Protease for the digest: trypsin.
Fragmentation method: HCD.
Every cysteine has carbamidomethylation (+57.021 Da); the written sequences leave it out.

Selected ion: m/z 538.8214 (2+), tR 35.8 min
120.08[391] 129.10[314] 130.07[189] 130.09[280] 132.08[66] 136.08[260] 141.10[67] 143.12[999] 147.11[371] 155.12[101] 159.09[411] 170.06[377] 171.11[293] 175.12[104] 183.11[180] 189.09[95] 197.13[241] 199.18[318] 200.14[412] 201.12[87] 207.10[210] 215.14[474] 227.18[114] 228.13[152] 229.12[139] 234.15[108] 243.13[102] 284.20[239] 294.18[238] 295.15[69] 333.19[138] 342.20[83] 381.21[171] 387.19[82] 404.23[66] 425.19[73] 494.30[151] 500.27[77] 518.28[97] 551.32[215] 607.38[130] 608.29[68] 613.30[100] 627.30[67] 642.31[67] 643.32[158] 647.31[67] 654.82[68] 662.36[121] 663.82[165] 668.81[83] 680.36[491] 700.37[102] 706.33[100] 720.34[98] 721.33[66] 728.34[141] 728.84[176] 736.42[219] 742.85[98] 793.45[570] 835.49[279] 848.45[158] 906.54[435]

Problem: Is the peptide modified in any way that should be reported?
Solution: No, none to report.

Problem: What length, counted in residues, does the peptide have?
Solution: 10 residues long.

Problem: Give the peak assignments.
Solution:
147.11  y1
294.18  y2
551.32  y5
680.36  y6
793.45  y7
906.54  y8
171.11  b2
284.20  b3
129.10  y1-H2O
130.09  y1-NH3
662.36  y6-H2O
143.12  a2
387.19  int(LESG)
120.08  imm F

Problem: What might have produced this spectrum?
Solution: GILLESGIFK, almost certain
Another precursor seems to contribute: EIVEILFSK, 2+, precursor 539.31. Ions: y2 234.15, b2 243.13, b3 342.20, y3 381.21, y4 494.30, y5 607.38, y6 736.42, y7 835.49